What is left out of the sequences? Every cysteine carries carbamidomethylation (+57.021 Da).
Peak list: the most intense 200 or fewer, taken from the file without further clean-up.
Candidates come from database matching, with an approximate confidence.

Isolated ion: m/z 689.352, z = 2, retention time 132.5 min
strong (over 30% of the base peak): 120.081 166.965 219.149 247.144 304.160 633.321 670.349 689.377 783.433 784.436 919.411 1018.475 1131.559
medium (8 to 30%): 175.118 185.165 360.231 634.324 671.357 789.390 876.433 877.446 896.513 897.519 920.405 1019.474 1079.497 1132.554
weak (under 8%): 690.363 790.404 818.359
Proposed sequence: FVIVTDDDINAR [99%]
Theoretical neutral mass: 1376.6936 Da | Bonds covered: 6 of 11 | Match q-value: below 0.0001 | Taxon: Pseudomonas putida | Observed mass: 1376.689 Da
Peak annotations:
immonium F: 120.081
y_1: 175.118
a_2: 219.149
b_2: 247.144
b_3: 360.231
b_7: 790.404
y_7: 818.359
y_8: 919.411
y_9: 1018.475
y_9 M+1: 1019.474
y_10: 1131.559
y_10 M+1: 1132.554

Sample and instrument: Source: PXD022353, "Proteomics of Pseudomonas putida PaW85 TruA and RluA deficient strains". organism=Pseudomonas putida KT2440. The sample: strain: PaW85 (KT2440 isogenic); material: whole cells; genotype: truA deletion; medium: M9 glucose + casamino acids; time: mid-log phase. Digestion: trypsin. Instrument of acquisition: LTQ Orbitrap XL.